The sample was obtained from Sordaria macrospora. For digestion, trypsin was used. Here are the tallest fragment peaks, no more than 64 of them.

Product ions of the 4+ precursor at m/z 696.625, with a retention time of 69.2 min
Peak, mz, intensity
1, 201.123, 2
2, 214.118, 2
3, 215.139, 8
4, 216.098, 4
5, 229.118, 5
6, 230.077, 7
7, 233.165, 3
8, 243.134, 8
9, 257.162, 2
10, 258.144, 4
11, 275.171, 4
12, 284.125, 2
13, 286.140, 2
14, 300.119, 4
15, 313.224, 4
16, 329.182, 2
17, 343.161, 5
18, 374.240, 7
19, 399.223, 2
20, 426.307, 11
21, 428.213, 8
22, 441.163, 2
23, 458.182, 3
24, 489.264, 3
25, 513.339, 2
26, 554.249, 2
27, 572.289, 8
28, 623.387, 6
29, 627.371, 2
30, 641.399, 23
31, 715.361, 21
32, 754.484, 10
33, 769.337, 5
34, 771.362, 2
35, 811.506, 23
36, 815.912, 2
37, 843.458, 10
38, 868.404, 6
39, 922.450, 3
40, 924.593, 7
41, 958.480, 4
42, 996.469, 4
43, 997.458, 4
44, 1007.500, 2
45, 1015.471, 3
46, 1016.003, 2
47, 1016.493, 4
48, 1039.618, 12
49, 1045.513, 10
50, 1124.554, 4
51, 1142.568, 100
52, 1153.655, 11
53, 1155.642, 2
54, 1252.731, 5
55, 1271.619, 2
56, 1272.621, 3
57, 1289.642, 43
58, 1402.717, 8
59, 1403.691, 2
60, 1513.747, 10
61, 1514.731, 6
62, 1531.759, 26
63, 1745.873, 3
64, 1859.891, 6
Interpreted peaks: 275.171: y2+, 374.240: y3+, 489.264: y4+, 715.361: y6+, 843.458: y7+, 958.480: y8+, 1045.513: y9+, 1142.568: y10+, 1289.642: y11+, 1402.717: y12+, 1531.759: y13+, 815.912: y14++, 1859.891: y16+, 313.224: b3+, 426.307: b4+, 513.339: b5+, 641.399: b6+, 754.484: b7+, 811.506: b8+, 924.593: b9+, 1039.618: b10+, 1153.655: b11+, 1252.731: b12+, 257.162: y2-H2O+, 258.144: y2-NH3+, 1124.554: y10-H2O+, 1271.619: y11-H2O+, 1272.621: y11-NH3+, 1513.747: y13-H2O+, 1514.731: y13-NH3+, 623.387: b6-H2O+, 201.123: LS internal, 214.118: NV internal, 215.139: EI-CO internal, 216.098: SQ internal, 229.118: LD internal, 230.077: DN internal, 243.134: EI internal, 286.140: GLD internal, 300.119: PSD internal, 329.182: LSQ internal, 343.161: LDN internal, 399.223: LGLD internal, 428.213: PSDK internal
Proposed peptide: KALLSQLGLDNVEIFPSDKPEDVQK
Certainty: firm, 99%
PTMs: none | Elemental formula: C124H203N31O41 | Intensity explained: 87% | Backbone bonds with an ion: 20 of 24 | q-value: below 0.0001 | Species: Sordaria macrospora | Measured neutral mass: 2782.471 Da | Stretches of unproven order: K1-L3, P20-E21, Q24-K25